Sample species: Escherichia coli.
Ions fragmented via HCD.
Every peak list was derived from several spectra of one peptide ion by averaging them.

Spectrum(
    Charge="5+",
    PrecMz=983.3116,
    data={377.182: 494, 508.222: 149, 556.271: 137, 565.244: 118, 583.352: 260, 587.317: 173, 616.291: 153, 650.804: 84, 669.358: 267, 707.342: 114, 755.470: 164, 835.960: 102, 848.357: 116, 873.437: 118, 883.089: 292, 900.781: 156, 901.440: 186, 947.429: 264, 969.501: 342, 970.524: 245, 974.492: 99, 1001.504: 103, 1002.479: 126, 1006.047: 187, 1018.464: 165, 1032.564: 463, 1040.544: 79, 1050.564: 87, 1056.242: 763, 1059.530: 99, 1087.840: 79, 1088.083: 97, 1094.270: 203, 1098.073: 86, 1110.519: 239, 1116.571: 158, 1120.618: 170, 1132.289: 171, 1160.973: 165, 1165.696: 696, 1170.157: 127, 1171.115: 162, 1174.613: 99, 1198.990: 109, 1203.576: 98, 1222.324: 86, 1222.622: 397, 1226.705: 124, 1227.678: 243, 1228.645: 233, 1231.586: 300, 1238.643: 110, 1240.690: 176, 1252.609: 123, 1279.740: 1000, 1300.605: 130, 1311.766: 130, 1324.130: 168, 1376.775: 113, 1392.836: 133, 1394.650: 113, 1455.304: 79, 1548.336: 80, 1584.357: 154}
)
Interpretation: TQFMGPEGVANVSLSN[Deamidated]IAGESAEGLLVTKPKN[Deamidated]YDQVPANKPIVDAIK
Conf.: 0.90
Monoisotopic mass: 4911.5216 Da
Bonds covered: 21 of 46
Protein match: Leu/Ile/Val-binding protein (livJ, P0AD96)
Location: 243-289
What each peak is:
1056.242	y30^3+
1165.696	y11
377.182	b3
1032.564	y29^3+
1231.586	b12
947.429	b9
583.352	y11^2+
970.524	y27^3+
1006.047	y18^2+
1132.289	y32^3+
1120.618	y20^2+
1018.464	b10
755.470	y7
508.222	b4
1392.836	y13
1311.766	y24^2+
1300.605	b13-18
1170.157	y21^2+
1226.705	y22^2+
565.244	b5
848.357	b8
1198.990	y34^3+
835.960	y15^2+
1203.576	a12
1548.336	y29^2+
1455.304	y27^2+